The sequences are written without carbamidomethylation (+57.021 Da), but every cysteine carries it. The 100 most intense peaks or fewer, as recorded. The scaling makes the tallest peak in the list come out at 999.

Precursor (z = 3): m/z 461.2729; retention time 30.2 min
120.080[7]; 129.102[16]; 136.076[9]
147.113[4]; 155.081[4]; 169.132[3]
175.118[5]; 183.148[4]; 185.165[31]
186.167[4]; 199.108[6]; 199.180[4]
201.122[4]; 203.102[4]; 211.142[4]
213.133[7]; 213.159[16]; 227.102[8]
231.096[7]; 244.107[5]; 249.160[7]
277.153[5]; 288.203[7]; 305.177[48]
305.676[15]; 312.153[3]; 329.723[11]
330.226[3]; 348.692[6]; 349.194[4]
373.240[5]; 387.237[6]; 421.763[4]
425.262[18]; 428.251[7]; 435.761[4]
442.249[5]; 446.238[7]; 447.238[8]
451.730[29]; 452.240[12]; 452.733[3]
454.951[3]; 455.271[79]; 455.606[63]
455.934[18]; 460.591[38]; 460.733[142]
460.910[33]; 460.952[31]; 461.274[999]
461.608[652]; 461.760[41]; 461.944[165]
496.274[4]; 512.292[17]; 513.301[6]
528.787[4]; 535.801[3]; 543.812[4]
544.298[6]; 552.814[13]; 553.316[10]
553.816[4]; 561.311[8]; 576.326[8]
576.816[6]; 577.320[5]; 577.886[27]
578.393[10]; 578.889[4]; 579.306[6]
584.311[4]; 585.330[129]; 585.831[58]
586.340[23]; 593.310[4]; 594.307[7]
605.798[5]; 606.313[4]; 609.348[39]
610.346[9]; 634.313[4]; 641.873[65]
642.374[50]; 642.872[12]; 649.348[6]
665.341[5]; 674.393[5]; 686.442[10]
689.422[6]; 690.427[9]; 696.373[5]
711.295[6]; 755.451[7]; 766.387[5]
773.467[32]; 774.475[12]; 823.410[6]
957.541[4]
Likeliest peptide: VLLRGFSPSHLR [almost certain, 99%]
Modifications: none; Molecular formula: C63H104N20O15; Precursor error: -1.5 ppm; Intensity explained: 79%; Bond coverage: 9 of 11; Precursor neutral mass: 1380.797 Da; Order taken from the database: R4-F6
Labelled peaks: y(1) = 175.118, y(2) = 288.203, y(3) = 425.262, y(3)++ = 213.133, y(4) = 512.292, y(5) = 609.348, y(5)++ = 305.177, y(6) = 696.373, y(6)++ = 348.692, y(9)++ = 528.787, y(10)++ = 585.330, y(11)++ = 641.873, y(11)+++ = 428.251, b(2) = 213.159, b(6) = 686.442, b(7) = 773.467, b(7)++ = 387.237, b(8)++ = 435.761, b(9) = 957.541, y(10)-H2O++ = 576.326, y(10)-NH3++ = 576.816, b(7)-H2O = 755.451, a(2) = 185.165, precursor-H2O+++ = 455.271, precursor+++ = 461.274, imm. F = 120.080, a(2) M+1 = 186.167, y(5)++ M+1 = 305.676, y(6)++ M+1 = 349.194, precursor-H2O+++ M+1 = 455.606, precursor+++ M+1 = 461.608, precursor+++ M+2 = 461.944, y(10)-NH3++ M+1 = 577.320, y(10)++ M+1 = 585.831, y(5) M+1 = 610.346, y(11)++ M+1 = 642.374, y(11)++ M+2 = 642.872, b(7) M+1 = 774.475

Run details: The sample: run type: standard. The peptide ions were fragmented by HCD. The peptides are synthetic standards.